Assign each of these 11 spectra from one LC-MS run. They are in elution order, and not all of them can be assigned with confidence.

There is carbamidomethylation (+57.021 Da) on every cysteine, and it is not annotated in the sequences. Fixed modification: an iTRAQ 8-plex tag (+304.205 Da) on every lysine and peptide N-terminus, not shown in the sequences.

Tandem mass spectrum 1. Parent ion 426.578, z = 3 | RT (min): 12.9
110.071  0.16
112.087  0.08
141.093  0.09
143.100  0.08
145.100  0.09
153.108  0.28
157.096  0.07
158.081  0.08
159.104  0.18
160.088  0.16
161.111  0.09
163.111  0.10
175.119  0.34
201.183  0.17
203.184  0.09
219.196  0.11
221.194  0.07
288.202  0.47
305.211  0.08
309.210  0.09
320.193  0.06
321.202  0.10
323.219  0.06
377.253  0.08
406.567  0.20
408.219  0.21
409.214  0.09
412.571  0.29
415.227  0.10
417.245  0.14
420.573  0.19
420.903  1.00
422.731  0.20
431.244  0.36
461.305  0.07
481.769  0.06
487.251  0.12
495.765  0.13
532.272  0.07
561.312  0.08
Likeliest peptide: RREDELR
ID confidence: 90%
Next best: none
Marked peaks:
110.071  0.16 n/a
112.087  0.08 imm(R-NH3)
141.093  0.09 n/a
143.100  0.08 n/a
145.100  0.09 n/a
153.108  0.28 n/a
157.096  0.07 n/a
158.081  0.08 n/a
159.104  0.18 n/a
160.088  0.16 n/a
161.111  0.09 n/a
163.111  0.10 n/a
175.119  0.34 y1
201.183  0.17 n/a
203.184  0.09 n/a
219.196  0.11 n/a
221.194  0.07 n/a
288.202  0.47 y2
305.211  0.08 intact tag
309.210  0.09 b2++
320.193  0.06 n/a
321.202  0.10 n/a
323.219  0.06 n/a
377.253  0.08 n/a
406.567  0.20 n/a
408.219  0.21 n/a
409.214  0.09 y6++
412.571  0.29 n/a
415.227  0.10 n/a
417.245  0.14 y3
420.573  0.19 precursor-H2O+++
420.903  1.00 precursor-NH3+++
422.731  0.20 b4-NH3++
431.244  0.36 b4++
461.305  0.07 b1
481.769  0.06 n/a
487.251  0.12 b5-NH3++
495.765  0.13 b5++
532.272  0.07 y4
561.312  0.08 n/a

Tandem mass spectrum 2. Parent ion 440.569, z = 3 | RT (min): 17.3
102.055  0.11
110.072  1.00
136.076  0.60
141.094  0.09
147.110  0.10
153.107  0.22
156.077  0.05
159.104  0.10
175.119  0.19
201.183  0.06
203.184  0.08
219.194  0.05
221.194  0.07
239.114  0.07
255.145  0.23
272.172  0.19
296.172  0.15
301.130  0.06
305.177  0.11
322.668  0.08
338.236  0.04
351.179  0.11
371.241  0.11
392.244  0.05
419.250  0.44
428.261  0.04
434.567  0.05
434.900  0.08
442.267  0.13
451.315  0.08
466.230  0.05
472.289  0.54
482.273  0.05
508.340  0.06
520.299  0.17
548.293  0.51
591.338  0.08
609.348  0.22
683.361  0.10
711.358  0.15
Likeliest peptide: NEYHIPSR
ID confidence: 45%
Next best: NEYHISPR (prob. 20%); another sequence or form (prob. 35%)
These differ by one swap of neighbours.
Marked peaks (first sequence):
102.055  0.11 imm(E)
110.072  1.00 imm(H)
136.076  0.60 imm(Y)
141.094  0.09 n/a
147.110  0.10 n/a
153.107  0.22 n/a
156.077  0.05 n/a
159.104  0.10 n/a
175.119  0.19 y1
201.183  0.06 n/a
203.184  0.08 n/a
219.194  0.05 n/a
221.194  0.07 n/a
239.114  0.07 n/a
255.145  0.23 n/a
272.172  0.19 n/a
296.172  0.15 y5-H2O++
301.130  0.06 YH internal
305.177  0.11 y5++
322.668  0.08 n/a
338.236  0.04 n/a
351.179  0.11 n/a
371.241  0.11 n/a
392.244  0.05 n/a
419.250  0.44 n/a
428.261  0.04 n/a
434.567  0.05 precursor-H2O+++
434.900  0.08 precursor-NH3+++
442.267  0.13 n/a
451.315  0.08 n/a
466.230  0.05 n/a
472.289  0.54 y4
482.273  0.05 n/a
508.340  0.06 n/a
520.299  0.17 a2
548.293  0.51 b2
591.338  0.08 y5-H2O
609.348  0.22 y5
683.361  0.10 a3
711.358  0.15 b3

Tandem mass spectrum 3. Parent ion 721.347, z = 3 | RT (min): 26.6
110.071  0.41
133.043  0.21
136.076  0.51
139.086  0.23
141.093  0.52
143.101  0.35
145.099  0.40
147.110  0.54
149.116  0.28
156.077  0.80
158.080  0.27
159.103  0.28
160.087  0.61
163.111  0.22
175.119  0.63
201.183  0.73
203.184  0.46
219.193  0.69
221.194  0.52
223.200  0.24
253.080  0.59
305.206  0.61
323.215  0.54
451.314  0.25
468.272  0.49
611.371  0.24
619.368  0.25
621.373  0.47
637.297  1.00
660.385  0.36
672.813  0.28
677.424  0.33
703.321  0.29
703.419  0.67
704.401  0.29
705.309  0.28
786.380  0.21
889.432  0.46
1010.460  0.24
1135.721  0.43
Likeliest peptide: CRPGYYGDALNQQCR
ID confidence: 65%
Next best: another sequence or form (prob. 35%)
Marked peaks:
110.071  0.41 n/a
133.043  0.21 imm(C(cam))
136.076  0.51 imm(Y)
139.086  0.23 n/a
141.093  0.52 n/a
143.101  0.35 n/a
145.099  0.40 n/a
147.110  0.54 n/a
149.116  0.28 n/a
156.077  0.80 n/a
158.080  0.27 n/a
159.103  0.28 n/a
160.087  0.61 n/a
163.111  0.22 n/a
175.119  0.63 y1
201.183  0.73 n/a
203.184  0.46 n/a
219.193  0.69 n/a
221.194  0.52 n/a
223.200  0.24 n/a
253.080  0.59 n/a
305.206  0.61 n/a
323.215  0.54 n/a
451.314  0.25 n/a
468.272  0.49 n/a
611.371  0.24 n/a
619.368  0.25 n/a
621.373  0.47 n/a
637.297  1.00 b8++
660.385  0.36 n/a
672.813  0.28 b9++
677.424  0.33 n/a
703.321  0.29 n/a
703.419  0.67 n/a
704.401  0.29 n/a
705.309  0.28 y5
786.380  0.21 b11++
889.432  0.46 y7
1010.460  0.24 n/a
1135.721  0.43 n/a

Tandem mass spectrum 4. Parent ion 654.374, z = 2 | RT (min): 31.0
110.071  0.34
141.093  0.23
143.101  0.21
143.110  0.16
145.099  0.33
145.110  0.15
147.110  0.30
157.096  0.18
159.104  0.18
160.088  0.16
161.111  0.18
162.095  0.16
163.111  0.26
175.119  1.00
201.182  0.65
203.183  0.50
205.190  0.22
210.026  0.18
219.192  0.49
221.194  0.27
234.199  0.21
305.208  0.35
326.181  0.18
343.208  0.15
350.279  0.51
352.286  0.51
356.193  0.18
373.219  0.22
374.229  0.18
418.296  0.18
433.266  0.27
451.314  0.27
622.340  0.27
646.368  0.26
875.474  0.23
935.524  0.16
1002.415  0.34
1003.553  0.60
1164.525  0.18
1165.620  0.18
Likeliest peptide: QQFLNPTR
ID confidence: 55%
Next best: another sequence or form (prob. 45%)
Marked peaks:
110.071  0.34 n/a
141.093  0.23 n/a
143.101  0.21 n/a
143.110  0.16 n/a
145.099  0.33 n/a
145.110  0.15 n/a
147.110  0.30 n/a
157.096  0.18 n/a
159.104  0.18 n/a
160.088  0.16 n/a
161.111  0.18 n/a
162.095  0.16 n/a
163.111  0.26 n/a
175.119  1.00 y1
201.182  0.65 n/a
203.183  0.50 n/a
205.190  0.22 n/a
210.026  0.18 n/a
219.192  0.49 n/a
221.194  0.27 n/a
234.199  0.21 n/a
305.208  0.35 n/a
326.181  0.18 n/a
343.208  0.15 n/a
350.279  0.51 n/a
352.286  0.51 n/a
356.193  0.18 y3-NH3
373.219  0.22 y3
374.229  0.18 n/a
418.296  0.18 n/a
433.266  0.27 n/a
451.314  0.27 n/a
622.340  0.27 n/a
646.368  0.26 n/a
875.474  0.23 y7
935.524  0.16 b5
1002.415  0.34 n/a
1003.553  0.60 n/a
1164.525  0.18 n/a
1165.620  0.18 n/a

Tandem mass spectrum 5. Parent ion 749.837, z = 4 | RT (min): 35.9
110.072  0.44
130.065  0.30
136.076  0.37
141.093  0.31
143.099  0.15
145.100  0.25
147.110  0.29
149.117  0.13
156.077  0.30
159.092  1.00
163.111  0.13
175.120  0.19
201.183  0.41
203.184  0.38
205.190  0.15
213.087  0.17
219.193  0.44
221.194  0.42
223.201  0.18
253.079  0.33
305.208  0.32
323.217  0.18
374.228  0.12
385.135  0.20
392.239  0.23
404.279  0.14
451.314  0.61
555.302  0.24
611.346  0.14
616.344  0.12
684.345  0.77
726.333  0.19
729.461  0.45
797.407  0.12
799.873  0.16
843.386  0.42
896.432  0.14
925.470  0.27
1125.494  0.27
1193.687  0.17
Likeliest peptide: unknown

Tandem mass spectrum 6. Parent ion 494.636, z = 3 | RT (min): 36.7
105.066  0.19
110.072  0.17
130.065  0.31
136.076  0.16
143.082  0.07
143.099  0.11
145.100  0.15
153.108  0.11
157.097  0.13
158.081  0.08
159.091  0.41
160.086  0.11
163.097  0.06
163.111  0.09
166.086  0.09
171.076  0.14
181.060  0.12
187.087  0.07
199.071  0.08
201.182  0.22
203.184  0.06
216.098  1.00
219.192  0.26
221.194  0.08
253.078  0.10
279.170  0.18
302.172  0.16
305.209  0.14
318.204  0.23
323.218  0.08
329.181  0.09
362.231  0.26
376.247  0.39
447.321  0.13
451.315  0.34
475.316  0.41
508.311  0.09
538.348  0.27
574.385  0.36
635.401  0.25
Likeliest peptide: GIVWSPSK
ID confidence: 80%
Next best: another sequence or form (prob. 20%)
Marked peaks:
105.066  0.19 n/a
110.072  0.17 n/a
130.065  0.31 n/a
136.076  0.16 n/a
143.082  0.07 n/a
143.099  0.11 n/a
145.100  0.15 n/a
153.108  0.11 n/a
157.097  0.13 n/a
158.081  0.08 n/a
159.091  0.41 imm(W)
160.086  0.11 n/a
163.097  0.06 n/a
163.111  0.09 n/a
166.086  0.09 n/a
171.076  0.14 n/a
181.060  0.12 n/a
187.087  0.07 n/a
199.071  0.08 n/a
201.182  0.22 n/a
203.184  0.06 n/a
216.098  1.00 n/a
219.192  0.26 n/a
221.194  0.08 n/a
253.078  0.10 n/a
279.170  0.18 n/a
302.172  0.16 n/a
305.209  0.14 intact tag
318.204  0.23 y3++
323.218  0.08 n/a
329.181  0.09 n/a
362.231  0.26 b1
376.247  0.39 n/a
447.321  0.13 a2
451.315  0.34 y1
475.316  0.41 b2
508.311  0.09 n/a
538.348  0.27 y2
574.385  0.36 b3
635.401  0.25 y3

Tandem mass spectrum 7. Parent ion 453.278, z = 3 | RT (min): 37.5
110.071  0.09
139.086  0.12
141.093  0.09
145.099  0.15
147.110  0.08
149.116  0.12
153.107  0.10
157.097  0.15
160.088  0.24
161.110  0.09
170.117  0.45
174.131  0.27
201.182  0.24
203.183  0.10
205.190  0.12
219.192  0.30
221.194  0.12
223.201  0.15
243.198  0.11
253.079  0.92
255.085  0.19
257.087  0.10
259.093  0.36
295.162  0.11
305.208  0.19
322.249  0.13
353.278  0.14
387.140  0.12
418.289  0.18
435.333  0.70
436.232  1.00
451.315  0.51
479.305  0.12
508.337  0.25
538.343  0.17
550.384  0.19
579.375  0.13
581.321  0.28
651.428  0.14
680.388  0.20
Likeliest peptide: FEVVAGK
ID confidence: 70%
Next best: another sequence or form (prob. 30%)
Marked peaks:
110.071  0.09 n/a
139.086  0.12 n/a
141.093  0.09 n/a
145.099  0.15 n/a
147.110  0.08 n/a
149.116  0.12 n/a
153.107  0.10 n/a
157.097  0.15 n/a
160.088  0.24 n/a
161.110  0.09 n/a
170.117  0.45 n/a
174.131  0.27 n/a
201.182  0.24 n/a
203.183  0.10 n/a
205.190  0.12 n/a
219.192  0.30 n/a
221.194  0.12 n/a
223.201  0.15 n/a
243.198  0.11 n/a
253.079  0.92 n/a
255.085  0.19 n/a
257.087  0.10 n/a
259.093  0.36 n/a
295.162  0.11 n/a
305.208  0.19 intact tag
322.249  0.13 n/a
353.278  0.14 n/a
387.140  0.12 n/a
418.289  0.18 n/a
435.333  0.70 n/a
436.232  1.00 n/a
451.315  0.51 y1
479.305  0.12 n/a
508.337  0.25 y2
538.343  0.17 n/a
550.384  0.19 n/a
579.375  0.13 y3
581.321  0.28 b2
651.428  0.14 n/a
680.388  0.20 b3

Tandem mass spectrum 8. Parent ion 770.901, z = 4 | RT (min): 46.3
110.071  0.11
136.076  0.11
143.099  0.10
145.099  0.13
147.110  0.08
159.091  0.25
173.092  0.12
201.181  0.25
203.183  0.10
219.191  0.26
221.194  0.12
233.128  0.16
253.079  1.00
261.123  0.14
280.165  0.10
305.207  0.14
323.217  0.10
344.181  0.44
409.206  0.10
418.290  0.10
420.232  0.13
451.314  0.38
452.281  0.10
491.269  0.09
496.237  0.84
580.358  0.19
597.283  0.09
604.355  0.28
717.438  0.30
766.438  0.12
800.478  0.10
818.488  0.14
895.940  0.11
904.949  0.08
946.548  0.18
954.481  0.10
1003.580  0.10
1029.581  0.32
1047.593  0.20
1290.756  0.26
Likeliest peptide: FYSNNDEDKSVPYFWEK
ID confidence: 90%
Next best: none
Marked peaks:
110.071  0.11 n/a
136.076  0.11 imm(Y)
143.099  0.10 n/a
145.099  0.13 n/a
147.110  0.08 n/a
159.091  0.25 imm(W)
173.092  0.12 n/a
201.181  0.25 n/a
203.183  0.10 n/a
219.191  0.26 n/a
221.194  0.12 n/a
233.128  0.16 n/a
253.079  1.00 n/a
261.123  0.14 n/a
280.165  0.10 n/a
305.207  0.14 n/a
323.217  0.10 n/a
344.181  0.44 n/a
409.206  0.10 n/a
418.290  0.10 n/a
420.232  0.13 n/a
451.314  0.38 y1
452.281  0.10 b1
491.269  0.09 n/a
496.237  0.84 n/a
580.358  0.19 y2
597.283  0.09 n/a
604.355  0.28 n/a
717.438  0.30 n/a
766.438  0.12 y3
800.478  0.10 n/a
818.488  0.14 n/a
895.940  0.11 b10-H2O++
904.949  0.08 b10++
946.548  0.18 n/a
954.481  0.10 b11++
1003.580  0.10 n/a
1029.581  0.32 n/a
1047.593  0.20 n/a
1290.756  0.26 n/a

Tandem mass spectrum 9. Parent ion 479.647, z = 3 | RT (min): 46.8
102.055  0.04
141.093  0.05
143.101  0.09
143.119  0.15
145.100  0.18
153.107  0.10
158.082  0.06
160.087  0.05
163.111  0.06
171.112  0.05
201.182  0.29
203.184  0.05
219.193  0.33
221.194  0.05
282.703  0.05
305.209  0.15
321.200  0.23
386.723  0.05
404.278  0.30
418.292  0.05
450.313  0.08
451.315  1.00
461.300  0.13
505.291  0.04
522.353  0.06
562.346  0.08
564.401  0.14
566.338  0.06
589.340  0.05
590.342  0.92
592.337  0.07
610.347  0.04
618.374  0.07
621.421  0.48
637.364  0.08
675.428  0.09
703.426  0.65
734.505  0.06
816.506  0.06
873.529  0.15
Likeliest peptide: VGELIGIK
ID confidence: 98%
Next best: none
Marked peaks:
102.055  0.04 imm(E)
141.093  0.05 n/a
143.101  0.09 n/a
143.119  0.15 IG-CO internal
145.100  0.18 n/a
153.107  0.10 n/a
158.082  0.06 n/a
160.087  0.05 n/a
163.111  0.06 n/a
171.112  0.05 IG internal
201.182  0.29 n/a
203.184  0.05 n/a
219.193  0.33 n/a
221.194  0.05 n/a
282.703  0.05 y2++
305.209  0.15 intact tag
321.200  0.23 n/a
386.723  0.05 n/a
404.278  0.30 b1
418.292  0.05 n/a
450.313  0.08 n/a
451.315  1.00 y1
461.300  0.13 b2
505.291  0.04 n/a
522.353  0.06 n/a
562.346  0.08 a3
564.401  0.14 y2
566.338  0.06 n/a
589.340  0.05 n/a
590.342  0.92 b3
592.337  0.07 n/a
610.347  0.04 n/a
618.374  0.07 n/a
621.421  0.48 y3
637.364  0.08 n/a
675.428  0.09 a4
703.426  0.65 b4
734.505  0.06 y4
816.506  0.06 b5
873.529  0.15 b6

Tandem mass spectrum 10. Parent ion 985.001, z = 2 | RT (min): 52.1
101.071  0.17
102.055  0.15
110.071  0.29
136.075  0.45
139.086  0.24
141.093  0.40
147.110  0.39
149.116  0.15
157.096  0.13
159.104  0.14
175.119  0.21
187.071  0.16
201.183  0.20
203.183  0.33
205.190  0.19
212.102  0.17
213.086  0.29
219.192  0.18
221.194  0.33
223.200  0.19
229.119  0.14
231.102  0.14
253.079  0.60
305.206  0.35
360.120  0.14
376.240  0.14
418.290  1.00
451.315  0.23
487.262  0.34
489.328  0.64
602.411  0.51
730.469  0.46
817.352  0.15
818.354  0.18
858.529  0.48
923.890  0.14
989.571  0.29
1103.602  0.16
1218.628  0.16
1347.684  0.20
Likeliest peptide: unidentified

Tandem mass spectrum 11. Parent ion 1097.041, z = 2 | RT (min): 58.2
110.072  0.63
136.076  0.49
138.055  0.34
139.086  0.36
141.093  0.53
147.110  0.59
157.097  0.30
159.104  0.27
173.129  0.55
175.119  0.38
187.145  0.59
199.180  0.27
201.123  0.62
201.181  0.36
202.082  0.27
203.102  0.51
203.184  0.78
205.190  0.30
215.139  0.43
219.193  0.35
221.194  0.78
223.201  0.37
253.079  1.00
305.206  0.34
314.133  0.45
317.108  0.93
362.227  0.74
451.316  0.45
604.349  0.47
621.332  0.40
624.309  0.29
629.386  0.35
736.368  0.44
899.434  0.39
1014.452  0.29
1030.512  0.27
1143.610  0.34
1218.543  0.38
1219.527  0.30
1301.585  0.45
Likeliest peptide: unassigned

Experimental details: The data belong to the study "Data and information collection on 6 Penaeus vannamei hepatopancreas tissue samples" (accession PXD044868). This sample is of Penaeus vannamei origin. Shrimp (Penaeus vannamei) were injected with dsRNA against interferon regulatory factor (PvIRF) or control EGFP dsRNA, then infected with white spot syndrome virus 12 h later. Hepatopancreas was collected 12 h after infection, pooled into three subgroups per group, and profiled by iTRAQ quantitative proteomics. The sample: material: hepatopancreas; treatment: white spot syndrome virus infection; time: 12 h post infection. The enzyme used for digestion was trypsin. The peptides were measured on Q Exactive HF.